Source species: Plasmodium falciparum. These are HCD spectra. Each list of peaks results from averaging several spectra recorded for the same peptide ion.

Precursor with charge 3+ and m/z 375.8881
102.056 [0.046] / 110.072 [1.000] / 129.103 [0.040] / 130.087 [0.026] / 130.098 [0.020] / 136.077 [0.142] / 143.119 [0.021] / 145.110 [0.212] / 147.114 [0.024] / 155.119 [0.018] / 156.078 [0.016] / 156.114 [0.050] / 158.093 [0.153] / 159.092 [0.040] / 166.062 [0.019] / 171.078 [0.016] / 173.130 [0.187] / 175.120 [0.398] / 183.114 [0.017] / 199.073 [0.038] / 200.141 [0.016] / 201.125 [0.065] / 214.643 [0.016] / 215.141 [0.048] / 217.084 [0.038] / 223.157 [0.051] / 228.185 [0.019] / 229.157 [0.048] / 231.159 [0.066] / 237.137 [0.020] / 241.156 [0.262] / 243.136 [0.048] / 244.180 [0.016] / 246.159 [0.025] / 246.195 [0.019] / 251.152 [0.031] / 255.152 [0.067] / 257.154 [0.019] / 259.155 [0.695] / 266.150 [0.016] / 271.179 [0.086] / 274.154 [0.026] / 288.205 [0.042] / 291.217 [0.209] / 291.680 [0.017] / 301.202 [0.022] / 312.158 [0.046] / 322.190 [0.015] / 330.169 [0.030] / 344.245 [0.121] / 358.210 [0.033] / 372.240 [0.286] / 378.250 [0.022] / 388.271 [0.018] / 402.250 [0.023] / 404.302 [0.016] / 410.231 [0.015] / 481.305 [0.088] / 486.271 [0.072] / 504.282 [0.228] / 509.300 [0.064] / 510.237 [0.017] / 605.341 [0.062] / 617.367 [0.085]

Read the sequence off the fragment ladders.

The precursor appears at m/z 375.8881 with charge 3+; its neutral mass is 1124.642 Da.

Stepping through the y ions from the C-terminus, beginning from water plus a proton (19.018):
y1 175.120: +156.102 = R
y2 288.205: +113.085 = L/I
y4 504.282: +216.077 = possibly C + L/I, or D + T, or E + S (order not shown)
y5 617.367: +113.085 = L/I
Between the last y ion and the whole peptide (MH+): 508.28 = residues not identified by this step

Reading the b ions from the N-terminus, with a proton (1.007) as the start:
b1 259.155: +258.148 = N with the terminal +144.10
b2 372.240: +113.085 = L/I
b3 509.300: +137.060 = H

What the steps support is (itraq4)-NLHL[216.077]LR; they leave the rest open. I and L are not distinguished.

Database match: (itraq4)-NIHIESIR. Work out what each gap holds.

216.077 = ES (calculated 216.075)
Calculated mass 1124.642 Da; observed 1124.642 Da.

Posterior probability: 99%
Fragment matches: y1 175.12, y2 288.21, y4 504.28, y5 617.37, b1 259.16, b2 372.24, b3 509.30, b3^2+ 255.15, y1-NH3 158.09, y2-NH3 271.18, y3-NH3 358.21, y4-H2O 486.27, a1 231.16, a2 344.25, a3 481.31, int. SI-CO 173.13, int. SI-H2O 183.11, int. ES-H2O 199.07, int. SI 201.13, int. IE-CO 215.14, int. ES 217.08, int. IH-CO 223.16, int. IE 243.14, int. IH 251.15, int. IES-H2O 312.16, int. IES 330.17, E immonium 102.06, H immonium 110.07, tag ion 145.11